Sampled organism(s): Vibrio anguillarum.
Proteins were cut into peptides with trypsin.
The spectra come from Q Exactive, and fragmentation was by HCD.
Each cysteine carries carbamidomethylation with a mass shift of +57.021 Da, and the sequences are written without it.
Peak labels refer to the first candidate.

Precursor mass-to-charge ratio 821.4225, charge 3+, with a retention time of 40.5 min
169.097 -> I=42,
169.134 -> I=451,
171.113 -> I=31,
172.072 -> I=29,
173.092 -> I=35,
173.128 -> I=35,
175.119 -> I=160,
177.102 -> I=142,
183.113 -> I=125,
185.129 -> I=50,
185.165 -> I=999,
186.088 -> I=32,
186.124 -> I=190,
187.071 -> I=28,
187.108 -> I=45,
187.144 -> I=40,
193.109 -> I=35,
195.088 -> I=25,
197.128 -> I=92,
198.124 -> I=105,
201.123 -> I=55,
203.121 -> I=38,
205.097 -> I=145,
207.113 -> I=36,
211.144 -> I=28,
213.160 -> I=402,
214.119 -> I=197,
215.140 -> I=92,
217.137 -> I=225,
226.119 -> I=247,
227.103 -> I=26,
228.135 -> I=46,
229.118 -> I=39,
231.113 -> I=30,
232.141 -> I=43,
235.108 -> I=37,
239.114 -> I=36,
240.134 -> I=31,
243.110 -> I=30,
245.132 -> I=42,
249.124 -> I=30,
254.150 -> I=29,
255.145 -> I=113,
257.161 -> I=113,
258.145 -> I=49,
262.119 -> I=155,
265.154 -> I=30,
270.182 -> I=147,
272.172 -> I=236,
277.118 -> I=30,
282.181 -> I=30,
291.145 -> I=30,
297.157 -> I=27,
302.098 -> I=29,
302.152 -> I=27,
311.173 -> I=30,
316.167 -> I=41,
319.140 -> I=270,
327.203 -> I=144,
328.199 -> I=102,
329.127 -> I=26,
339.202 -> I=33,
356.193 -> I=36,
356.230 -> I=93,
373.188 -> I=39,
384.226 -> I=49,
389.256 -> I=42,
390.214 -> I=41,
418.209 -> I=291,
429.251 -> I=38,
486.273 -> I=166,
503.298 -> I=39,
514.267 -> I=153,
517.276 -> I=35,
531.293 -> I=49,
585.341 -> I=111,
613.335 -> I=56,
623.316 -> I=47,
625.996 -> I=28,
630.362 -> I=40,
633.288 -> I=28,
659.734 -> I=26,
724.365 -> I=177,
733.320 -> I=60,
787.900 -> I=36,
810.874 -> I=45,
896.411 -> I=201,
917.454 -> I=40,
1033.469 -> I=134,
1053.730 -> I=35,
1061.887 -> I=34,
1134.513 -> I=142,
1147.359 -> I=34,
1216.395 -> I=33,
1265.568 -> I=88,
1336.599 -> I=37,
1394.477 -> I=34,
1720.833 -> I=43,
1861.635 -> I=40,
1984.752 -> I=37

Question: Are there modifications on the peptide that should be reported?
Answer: No.

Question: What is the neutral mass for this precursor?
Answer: 2461.246 Da, from (m/z − 1.00728) × 3.

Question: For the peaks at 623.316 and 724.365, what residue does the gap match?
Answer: The distance between the peaks is 101.049, which fits the residue mass of threonine (T), 101.048.

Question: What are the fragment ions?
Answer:
y(1) 175.119
y(2) 272.172
y(5) 623.316
y(6) 724.365
y(8) 896.411
y(9) 1033.469
y(10) 1134.513
y(11) 1265.568
y(11)++ 633.288
y(12) 1336.599
y(16)++ 810.874
b(2) 213.160
b(3) 270.182
b(5) 531.293
b(6) 630.362
y(2)-NH3 255.145
y(3)-NH3 418.209
b(5)-NH3 514.267
b(6)-NH3 613.335
a(2) 185.165
a(5) 503.298
int(GGG) 172.072
int(VGG) 214.119
int(GGL) 228.135
int(LAM) 316.167
int(GFN) 319.140
int(NVL) 327.203
int(GLAM) 373.188

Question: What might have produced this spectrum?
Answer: LVGFNVLVGGGLAMTHGDTSTYPR
Match confidence: near certain, 99%
Alternatives: nothing close

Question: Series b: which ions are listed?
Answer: b2, b3, b5 and b6.

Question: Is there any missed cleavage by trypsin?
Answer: No site was missed.